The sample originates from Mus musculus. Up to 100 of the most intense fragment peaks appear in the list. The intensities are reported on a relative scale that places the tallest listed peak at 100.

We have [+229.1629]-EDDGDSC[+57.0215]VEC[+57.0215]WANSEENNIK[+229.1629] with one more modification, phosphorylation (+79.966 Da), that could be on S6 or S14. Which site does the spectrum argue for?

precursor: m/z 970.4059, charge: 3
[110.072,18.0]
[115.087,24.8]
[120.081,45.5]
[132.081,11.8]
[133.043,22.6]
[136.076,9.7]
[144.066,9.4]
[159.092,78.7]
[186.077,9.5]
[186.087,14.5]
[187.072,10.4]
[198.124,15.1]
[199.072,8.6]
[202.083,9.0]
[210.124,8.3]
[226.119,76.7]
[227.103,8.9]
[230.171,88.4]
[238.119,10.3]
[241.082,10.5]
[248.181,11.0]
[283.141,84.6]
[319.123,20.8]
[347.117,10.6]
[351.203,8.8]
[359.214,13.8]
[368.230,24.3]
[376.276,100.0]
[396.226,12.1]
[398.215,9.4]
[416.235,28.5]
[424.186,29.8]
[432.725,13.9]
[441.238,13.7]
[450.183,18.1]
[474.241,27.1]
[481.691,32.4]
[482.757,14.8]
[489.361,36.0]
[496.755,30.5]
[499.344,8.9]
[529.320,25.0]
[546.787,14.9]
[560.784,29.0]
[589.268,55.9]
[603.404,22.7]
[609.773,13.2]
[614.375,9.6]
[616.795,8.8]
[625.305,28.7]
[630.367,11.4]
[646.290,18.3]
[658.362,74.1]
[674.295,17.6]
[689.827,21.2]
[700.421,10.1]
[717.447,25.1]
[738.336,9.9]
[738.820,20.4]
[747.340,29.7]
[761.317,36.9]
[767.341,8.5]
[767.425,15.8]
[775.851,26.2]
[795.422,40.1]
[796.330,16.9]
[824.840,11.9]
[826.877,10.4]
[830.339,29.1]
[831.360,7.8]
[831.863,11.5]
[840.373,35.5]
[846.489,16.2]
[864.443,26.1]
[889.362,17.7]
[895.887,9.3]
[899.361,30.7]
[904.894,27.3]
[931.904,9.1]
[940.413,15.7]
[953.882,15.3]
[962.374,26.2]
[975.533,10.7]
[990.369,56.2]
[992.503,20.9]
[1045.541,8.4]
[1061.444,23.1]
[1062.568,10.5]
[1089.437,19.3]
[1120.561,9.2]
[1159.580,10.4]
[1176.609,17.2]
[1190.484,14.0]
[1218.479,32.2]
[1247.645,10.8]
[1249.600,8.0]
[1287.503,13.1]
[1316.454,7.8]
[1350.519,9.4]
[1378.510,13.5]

The answer is S6, corresponding to [+229.1629]-EDDGDS[+79.9663]C[+57.0215]VEC[+57.0215]WANSEENNIK[+229.1629]. With the modification on S6 there is a fit to y7 at 1062.568, y8 at 1176.609 and y9 at 1247.645; with it on S14 there is not.

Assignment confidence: 0.99
Identified fragments:
133.043 → C(cam) immonium
159.092 → W immonium
230.171 → whole tag
359.214 → b1
376.276 → y1
474.241 → b2
489.361 → y2
589.268 → b3
603.404 → y3
646.290 → b4
700.421 → y4-NH3
717.447 → y4
761.317 → b5
830.339 → b6-H3PO4
846.489 → y5
975.533 → y6
990.369 → b7-H3PO4
1045.541 → y7-NH3
1062.568 → y7
1089.437 → b8-H3PO4
1159.580 → y8-NH3
1176.609 → y8
1247.645 → y9
1316.454 → b9
1378.510 → b10-H3PO4